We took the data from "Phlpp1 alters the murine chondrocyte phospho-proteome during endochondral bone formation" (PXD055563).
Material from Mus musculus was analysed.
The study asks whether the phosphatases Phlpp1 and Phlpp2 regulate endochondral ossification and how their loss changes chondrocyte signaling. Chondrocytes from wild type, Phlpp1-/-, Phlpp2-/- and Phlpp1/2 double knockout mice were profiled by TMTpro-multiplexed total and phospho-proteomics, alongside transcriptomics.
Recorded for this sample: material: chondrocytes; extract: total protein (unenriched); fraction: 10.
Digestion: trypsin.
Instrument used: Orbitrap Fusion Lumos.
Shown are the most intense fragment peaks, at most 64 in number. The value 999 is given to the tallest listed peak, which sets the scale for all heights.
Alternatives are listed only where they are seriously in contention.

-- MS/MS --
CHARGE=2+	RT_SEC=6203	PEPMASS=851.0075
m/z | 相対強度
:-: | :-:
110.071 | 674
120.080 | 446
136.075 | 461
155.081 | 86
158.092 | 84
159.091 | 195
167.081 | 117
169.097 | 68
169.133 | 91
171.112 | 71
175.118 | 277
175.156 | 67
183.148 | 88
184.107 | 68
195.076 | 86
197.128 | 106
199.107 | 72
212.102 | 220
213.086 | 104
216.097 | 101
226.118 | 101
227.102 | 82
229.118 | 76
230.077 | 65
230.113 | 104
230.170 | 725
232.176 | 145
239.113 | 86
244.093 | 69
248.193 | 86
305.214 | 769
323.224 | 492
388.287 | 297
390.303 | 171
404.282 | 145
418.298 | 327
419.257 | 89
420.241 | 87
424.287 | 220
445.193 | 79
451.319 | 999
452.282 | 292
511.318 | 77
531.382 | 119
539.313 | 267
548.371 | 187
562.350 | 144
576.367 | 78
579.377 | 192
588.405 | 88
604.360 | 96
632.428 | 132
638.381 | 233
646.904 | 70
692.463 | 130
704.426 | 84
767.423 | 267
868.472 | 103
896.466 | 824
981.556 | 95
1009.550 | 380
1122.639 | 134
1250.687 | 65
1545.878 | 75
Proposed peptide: (tmtpro)-FSVEEIIQK(tmtpro) - very strong, 99%
Mods: a TMTpro tag on the N-terminus and a TMTpro tag on K9
Calculated monoisotopic mass: 1700.0006 Da
Precursor error: -0.1 ppm
Explained intensity: 45%
Bond coverage: 8 of 8
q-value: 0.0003
Protein: Latexin (Lxn, P70202)
Neutral mass: 1700.000 Da
What each peak is: 451.32 y1+, 579.38 y2+, 692.46 y3+, 452.28 b1+, 539.31 b2+, 638.38 b3+, 767.42 b4+, 896.47 b5+, 1009.55 b6+, 1122.64 b7+, 1250.69 b8+, 562.35 y2-NH3+, 424.29 a1+, 511.32 a2+, 868.47 a5+, 981.56 a6+, 445.19 SVEE internal, 120.08 imm F, 305.21 whole tag